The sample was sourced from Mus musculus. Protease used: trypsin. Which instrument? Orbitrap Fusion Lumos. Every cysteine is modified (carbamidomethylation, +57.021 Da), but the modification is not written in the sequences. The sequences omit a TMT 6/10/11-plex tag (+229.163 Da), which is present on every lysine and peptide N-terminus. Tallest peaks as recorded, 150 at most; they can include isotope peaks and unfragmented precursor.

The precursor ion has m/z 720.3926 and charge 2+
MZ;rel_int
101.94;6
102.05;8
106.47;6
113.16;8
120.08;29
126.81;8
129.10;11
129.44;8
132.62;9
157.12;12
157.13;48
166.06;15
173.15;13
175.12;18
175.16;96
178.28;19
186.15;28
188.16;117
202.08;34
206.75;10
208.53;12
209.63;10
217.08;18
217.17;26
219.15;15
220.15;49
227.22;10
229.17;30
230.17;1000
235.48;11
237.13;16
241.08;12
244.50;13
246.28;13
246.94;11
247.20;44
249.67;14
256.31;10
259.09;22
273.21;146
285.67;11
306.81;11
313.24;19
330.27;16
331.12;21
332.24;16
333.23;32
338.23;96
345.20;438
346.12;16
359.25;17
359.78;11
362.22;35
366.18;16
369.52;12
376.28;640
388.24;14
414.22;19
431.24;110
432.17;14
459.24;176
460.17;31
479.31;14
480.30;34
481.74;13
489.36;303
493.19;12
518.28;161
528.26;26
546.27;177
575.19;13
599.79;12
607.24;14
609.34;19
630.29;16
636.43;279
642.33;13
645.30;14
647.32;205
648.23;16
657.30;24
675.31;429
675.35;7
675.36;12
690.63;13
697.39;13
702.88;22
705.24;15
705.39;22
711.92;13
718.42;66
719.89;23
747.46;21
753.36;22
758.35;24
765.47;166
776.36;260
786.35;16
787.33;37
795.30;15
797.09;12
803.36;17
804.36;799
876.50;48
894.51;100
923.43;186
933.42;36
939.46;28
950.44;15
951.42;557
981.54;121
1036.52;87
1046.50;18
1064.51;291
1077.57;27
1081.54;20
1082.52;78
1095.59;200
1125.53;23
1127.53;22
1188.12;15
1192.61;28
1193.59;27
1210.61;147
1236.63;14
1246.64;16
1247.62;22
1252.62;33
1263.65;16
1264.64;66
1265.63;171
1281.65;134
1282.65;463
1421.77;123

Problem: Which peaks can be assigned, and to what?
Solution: 230.17 intact tag, 804.36 b5, 376.28 y1, 951.42 b6, 345.20 b1, 675.31 b4, 489.36 y2, 1064.51 b7, 636.43 y3, 776.36 a5, 647.32 a4, 1095.59 y7, 923.43 a6, 546.27 b3, 459.24 b2, 765.47 y4, 518.28 a3, 981.54 y6, 431.24 a2, 894.51 y5, 1036.52 a7, 876.50 y5-H2O, 787.33 b5-NH3, 933.42 b6-H2O, 202.08 internal NS, 460.17 internal NSEE, 120.08 imm(F), 1077.57 y7-H2O, 528.26 b3-H2O, 657.30 b4-H2O, 259.09 internal EE, 331.12 internal NSE, 747.46 y4-H2O, 217.08 internal SE, 1046.50 b7-H2O, 359.25 y1-NH3, 786.35 b5-H2O, 346.12 internal SEE, 493.19 internal SEEF, 241.08 internal EE-H2O, 102.05 imm(E)

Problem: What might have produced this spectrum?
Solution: {"DNSEEFLK": 0.99}

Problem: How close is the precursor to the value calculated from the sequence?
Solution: The calculated m/z is 720.3928, so the error is -0.2 ppm.

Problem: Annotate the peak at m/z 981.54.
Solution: Peak at m/z 981.54, assigned y6: the last 6 residues (SEEFLK), charge 1+.

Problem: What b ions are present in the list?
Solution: b1, b2, b3, b4, b5, b6 and b7.

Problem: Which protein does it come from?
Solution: Ataxin-2 (Atxn2, O70305), residues 398 to 405.